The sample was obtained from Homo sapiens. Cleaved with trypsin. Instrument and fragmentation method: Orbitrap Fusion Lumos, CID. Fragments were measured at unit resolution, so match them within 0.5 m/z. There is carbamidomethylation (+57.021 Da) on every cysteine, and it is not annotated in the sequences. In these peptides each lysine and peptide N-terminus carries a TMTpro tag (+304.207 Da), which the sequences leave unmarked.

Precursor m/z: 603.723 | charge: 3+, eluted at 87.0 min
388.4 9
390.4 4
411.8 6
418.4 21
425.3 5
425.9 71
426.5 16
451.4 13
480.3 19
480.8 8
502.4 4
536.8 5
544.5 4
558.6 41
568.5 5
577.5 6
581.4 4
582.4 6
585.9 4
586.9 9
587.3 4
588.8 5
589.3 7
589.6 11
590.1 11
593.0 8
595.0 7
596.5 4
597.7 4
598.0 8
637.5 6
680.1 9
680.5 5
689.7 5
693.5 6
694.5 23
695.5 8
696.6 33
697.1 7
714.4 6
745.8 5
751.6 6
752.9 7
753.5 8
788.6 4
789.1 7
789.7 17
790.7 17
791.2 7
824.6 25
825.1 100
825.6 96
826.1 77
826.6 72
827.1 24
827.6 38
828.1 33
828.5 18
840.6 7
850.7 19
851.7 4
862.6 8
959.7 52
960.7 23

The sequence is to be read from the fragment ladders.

Neutral precursor mass: 1808.147 Da, from m/z 603.723 at charge 3+.

Start at 19.018 (water plus a proton) and follow the y series from the C-terminus:
y1 451.4: +432.4 = K(+304.21)
y2 637.5: +186.1 = W
y3 694.5: +57.0 = G
y5 862.6: +168.1 = a gap consistent with A + P
y6 959.7: +97.1 = P
The whole peptide (MH+) lies 849.5 above the last y ion, matching a gap consistent with K(+304.21) + L/I, after taking off the terminal +304.21

Take a proton (1.007) as the start and read the b series from the N-terminus:
b1 418.4: +417.4 = L/I with the terminal +304.21
b2 850.7: +432.3 = K(+304.21)

Sequence with mass gaps: LKP[168.1]GWK. Mass does not tell L from I, so L stands for either.

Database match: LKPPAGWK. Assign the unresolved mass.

168.1 = PA (calculated 168.090)
Total: 1808.149 Da calculated, 1808.147 Da from the precursor.

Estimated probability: 0.99
Ion assignments:
b2++	425.9
y6	959.7
b5++	558.6
y7++	696.6
y3	694.5
y6 isotope	960.7
b1	418.4
b2	850.7
y6++	480.3
y1	451.4
b7++	680.1
b6++	586.9
y3 isotope	695.5
parent-H2O+++	598.0
y5	862.6
y2	637.5
b2 isotope	851.7
a1	390.4